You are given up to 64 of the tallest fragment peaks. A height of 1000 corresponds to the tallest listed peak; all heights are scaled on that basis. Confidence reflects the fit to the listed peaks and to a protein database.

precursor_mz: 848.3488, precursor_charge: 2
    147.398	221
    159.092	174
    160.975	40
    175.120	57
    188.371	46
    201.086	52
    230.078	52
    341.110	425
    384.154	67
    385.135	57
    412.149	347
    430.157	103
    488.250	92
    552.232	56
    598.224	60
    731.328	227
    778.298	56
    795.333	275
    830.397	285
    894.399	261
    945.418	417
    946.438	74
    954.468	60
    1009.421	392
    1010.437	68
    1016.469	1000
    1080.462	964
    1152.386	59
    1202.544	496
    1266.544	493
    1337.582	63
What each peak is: 175.120 -> y(1)+, 795.333 -> y(6)+, 894.399 -> y(7)+, 1009.421 -> y(8)+, 1080.462 -> y(9)+, 1266.544 -> y(10)+, 1337.582 -> y(11)+, 430.157 -> b(5)+, 488.250 -> y(4)-CH4SO+, 731.328 -> y(6)-CH4SO+, 778.298 -> y(6)-NH3+, 830.397 -> y(7)-CH4SO+, 1016.469 -> y(9)-CH4SO+, 1202.544 -> y(10)-CH4SO+, 341.110 -> b(4)-H2O+, 412.149 -> b(5)-H2O+, 598.224 -> b(6)-H2O+, 230.078 -> internal GGD, 159.092 -> Imm-W
Peptide: EGGDAWADVQDEM[Oxidation]TR (confidence 0.99)
Chemical formula: C68H102N20O29S
Calculated monoisotopic mass: 1694.6842 Da
Precursor mass error: -0.7 ppm
Cleavages seen: 7 of 14
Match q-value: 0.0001
Source protein: non-specific serine/threonine protein kinase (LOC113498486, A0A7E5W1Y6)
Species: Trichoplusia ni

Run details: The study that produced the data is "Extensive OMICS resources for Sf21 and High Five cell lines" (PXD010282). Organisms in this study: Spodoptera frugiperda and Trichoplusia ni. The sample: strain: High Five; material: cells; extract: tryptic peptides, high pH reversed-phase prefractionated; method: MaxQuant Andromeda peak list, HCD FTMS. Peptides were generated by digestion with trypsin. Where isotope peaks gave a fragment's charge, it was converted to its singly charged m/z.